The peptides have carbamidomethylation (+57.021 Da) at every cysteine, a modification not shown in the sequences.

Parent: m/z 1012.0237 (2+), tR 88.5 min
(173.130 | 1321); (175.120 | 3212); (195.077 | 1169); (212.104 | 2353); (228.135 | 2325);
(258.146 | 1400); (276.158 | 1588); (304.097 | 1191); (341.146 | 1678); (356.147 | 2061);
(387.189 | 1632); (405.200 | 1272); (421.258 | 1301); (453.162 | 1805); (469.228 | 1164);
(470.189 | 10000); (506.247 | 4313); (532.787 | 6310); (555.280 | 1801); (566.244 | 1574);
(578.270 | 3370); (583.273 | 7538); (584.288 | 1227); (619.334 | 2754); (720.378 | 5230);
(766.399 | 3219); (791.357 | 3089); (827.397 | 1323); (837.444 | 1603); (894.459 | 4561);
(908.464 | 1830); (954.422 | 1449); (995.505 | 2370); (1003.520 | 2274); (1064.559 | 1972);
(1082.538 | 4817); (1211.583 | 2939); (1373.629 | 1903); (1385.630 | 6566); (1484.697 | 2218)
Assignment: LNIQDLFDRPNFEFVR (90%)
Modified residues: none
Formula: C93H139N25O26
Mass error: +0.3 ppm
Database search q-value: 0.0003
Protein's organism: Ectocarpus siliculosus
Precursor neutral mass: 2022.033 Da
Order not fixed by the main ion series: L1-N2, I3-D5, L6-D8, P10-E13, F14-V15
Identified fragments: 175.120 [y1 +R], 421.258 [y3 +FV], 908.464 [y7], 1064.559 [y8 +R], 532.787 [y8^2], 720.378 [y11^2 +LFD], 228.135 [b2 +LN], 1003.520 [parent-17^2]

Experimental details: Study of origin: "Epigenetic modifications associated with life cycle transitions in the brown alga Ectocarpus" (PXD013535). Biological source: Ectocarpus siliculosus. Experimental condition: strain: Ec32; material: histones from isolated nuclei; extract: acid-extracted histones, SDS-PAGE gel band, protease digest. Protease for the digest: trypsin. Tandem mass spectra were obtained on Q Exactive HF-X by means of HCD fragmentation.